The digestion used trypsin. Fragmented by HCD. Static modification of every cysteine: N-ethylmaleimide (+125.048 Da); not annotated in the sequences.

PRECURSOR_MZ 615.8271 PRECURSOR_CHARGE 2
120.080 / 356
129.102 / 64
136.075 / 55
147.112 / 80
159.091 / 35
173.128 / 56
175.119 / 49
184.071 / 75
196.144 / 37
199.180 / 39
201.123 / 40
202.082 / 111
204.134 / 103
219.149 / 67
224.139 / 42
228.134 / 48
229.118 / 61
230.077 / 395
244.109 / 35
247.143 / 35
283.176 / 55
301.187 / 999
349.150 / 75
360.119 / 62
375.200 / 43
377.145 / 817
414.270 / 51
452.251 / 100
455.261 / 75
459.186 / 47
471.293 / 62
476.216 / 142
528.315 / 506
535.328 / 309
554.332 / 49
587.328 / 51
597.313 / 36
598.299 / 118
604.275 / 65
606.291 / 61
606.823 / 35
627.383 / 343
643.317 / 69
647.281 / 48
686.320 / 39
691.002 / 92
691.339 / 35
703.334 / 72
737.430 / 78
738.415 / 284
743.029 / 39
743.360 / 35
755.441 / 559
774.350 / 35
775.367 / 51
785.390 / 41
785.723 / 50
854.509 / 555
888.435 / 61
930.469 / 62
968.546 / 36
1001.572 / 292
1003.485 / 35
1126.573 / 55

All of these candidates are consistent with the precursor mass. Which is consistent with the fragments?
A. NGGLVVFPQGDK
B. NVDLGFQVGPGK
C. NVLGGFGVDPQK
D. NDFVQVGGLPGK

Candidate D, NDFVQVGGLPGK. A count of matched b and y ions gives 2 for A, 4 for B, 1 for C and 16 for D.

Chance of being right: 99%
Annotated peaks: 301.19 = y3, 377.15 = b3, 755.44 = y8, 854.51 = y9, 528.32 = y6, 230.08 = b2, 120.08 = Imm-F, 627.38 = y7, 1001.57 = y10, 738.42 = y8-NH3, 476.22 = b4, 202.08 = a2, 204.13 = y2, 147.11 = y1, 349.15 = a3, 703.33 = b6, 219.15 = int FV-CO, 604.28 = b5, 129.10 = y1-H2O, 360.12 = b3-NH3, 471.29 = y5, 930.47 = b9, 283.18 = y3-H2O, 414.27 = y4, 228.13 = int VQ, 459.19 = b4-NH3, 375.20 = int FVQ, 686.32 = b6-NH3, 606.82 = precursor-H2O^2, 247.14 = int FV